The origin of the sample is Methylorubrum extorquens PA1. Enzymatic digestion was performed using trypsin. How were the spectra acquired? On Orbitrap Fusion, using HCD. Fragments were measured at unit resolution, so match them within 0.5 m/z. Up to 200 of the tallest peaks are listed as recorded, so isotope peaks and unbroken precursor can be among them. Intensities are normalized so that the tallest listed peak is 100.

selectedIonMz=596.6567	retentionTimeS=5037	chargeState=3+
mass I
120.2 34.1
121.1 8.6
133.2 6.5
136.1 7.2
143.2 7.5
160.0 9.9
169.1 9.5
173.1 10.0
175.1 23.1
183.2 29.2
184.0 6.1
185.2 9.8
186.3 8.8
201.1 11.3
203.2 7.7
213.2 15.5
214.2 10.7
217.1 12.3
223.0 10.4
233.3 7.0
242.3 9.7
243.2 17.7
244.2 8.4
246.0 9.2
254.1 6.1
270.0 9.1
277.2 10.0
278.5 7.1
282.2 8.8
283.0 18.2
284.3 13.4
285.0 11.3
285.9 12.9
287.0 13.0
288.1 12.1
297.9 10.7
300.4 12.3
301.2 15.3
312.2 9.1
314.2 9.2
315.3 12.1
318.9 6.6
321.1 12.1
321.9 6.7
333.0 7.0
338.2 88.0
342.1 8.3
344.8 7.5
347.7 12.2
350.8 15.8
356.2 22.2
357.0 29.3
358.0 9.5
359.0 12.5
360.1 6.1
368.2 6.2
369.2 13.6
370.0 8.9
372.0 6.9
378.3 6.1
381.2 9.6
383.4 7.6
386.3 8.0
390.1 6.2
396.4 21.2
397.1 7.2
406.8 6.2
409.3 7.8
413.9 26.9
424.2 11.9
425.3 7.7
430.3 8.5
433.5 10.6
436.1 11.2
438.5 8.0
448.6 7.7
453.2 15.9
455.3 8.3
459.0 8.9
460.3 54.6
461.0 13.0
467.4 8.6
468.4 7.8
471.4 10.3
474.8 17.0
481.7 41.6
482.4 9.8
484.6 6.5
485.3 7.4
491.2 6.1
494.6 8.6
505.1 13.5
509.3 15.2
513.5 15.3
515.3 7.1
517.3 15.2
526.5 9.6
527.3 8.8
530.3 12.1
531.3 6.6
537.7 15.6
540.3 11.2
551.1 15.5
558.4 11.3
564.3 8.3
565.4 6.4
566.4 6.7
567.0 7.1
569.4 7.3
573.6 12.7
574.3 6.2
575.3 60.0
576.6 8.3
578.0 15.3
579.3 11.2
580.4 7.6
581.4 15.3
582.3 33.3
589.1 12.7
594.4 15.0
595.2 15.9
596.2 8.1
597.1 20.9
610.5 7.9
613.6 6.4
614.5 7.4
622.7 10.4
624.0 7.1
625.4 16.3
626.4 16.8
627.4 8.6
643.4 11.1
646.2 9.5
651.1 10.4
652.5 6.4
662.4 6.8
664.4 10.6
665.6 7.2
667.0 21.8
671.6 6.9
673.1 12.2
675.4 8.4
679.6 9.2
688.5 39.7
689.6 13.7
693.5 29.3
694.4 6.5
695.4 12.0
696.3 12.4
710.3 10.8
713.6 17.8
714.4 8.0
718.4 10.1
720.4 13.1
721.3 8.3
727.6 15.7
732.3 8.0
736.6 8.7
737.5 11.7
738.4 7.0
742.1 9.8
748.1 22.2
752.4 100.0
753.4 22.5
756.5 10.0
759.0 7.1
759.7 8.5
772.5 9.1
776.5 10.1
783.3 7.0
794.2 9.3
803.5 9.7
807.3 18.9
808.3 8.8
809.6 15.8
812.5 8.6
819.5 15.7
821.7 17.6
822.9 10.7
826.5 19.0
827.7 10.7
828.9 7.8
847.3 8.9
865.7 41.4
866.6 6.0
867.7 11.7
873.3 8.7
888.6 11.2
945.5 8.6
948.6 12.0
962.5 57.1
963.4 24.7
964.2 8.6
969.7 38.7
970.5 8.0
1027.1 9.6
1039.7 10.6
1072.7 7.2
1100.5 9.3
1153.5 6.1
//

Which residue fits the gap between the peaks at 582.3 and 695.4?
Gap of 113.1 observed, consistent with residue mass 113.1 for leucine or isoleucine (L/I).

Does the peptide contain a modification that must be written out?
No, nothing to report.

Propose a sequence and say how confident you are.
{"VNSLVLEAPIGLEDYR": 0.99}

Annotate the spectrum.
136.1	Y immonium
175.1	y(1)
301.2	b(3)
338.2	y(2)
413.9	b(8)^2+
453.2	y(3)
481.7	y(8)^2+
517.3	y(9)^2+
564.3	y(4)-18
582.3	y(4)
626.4	b(6)
627.4	b(6) M+1
695.4	y(5)
752.4	y(6)
753.4	y(6) M+1
826.5	b(8)
827.7	b(8) M+1
962.5	y(8)
963.4	y(8) M+1